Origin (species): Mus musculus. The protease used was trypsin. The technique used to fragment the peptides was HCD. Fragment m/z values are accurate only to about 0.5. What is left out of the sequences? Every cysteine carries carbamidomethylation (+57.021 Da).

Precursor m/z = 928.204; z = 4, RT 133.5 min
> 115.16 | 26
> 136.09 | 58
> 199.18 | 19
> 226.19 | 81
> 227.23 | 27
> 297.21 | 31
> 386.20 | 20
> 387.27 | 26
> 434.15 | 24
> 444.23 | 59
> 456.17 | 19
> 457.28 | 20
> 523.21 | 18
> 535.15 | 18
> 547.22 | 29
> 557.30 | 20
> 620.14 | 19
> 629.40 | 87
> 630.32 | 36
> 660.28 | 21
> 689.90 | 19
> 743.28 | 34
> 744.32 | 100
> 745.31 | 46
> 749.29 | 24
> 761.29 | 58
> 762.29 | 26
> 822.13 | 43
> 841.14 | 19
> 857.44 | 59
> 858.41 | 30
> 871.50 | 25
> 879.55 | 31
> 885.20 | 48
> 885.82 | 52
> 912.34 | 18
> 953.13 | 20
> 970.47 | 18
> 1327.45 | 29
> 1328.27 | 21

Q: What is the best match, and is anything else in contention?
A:
  ILCCITPQAPQCYAEYVTYTGSYLLDGKPLSK (prob. 99%)

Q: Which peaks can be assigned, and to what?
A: {"Y immonium": 136.09, "a2": 199.18, "b3": 387.27, "y4": 444.23, "b4": 547.22, "y6": 629.40, "y6 isotope": 630.32, "b5": 660.28, "y13++": 689.90, "b6-H2O": 743.28, "y7": 744.32, "y7 isotope": 745.31, "b6": 761.29, "b6 isotope": 762.29, "y15++": 822.13, "y8": 857.44, "y16++": 871.50, "y23+++": 885.20, "y17++": 953.13, "y9": 970.47, "y23++": 1327.45}

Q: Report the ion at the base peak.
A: The ion at m/z 744.32 is y7, corresponding to the last 7 residues (DGKPLSK), charge 1+.

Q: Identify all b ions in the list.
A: b3, b4, b5 and b6.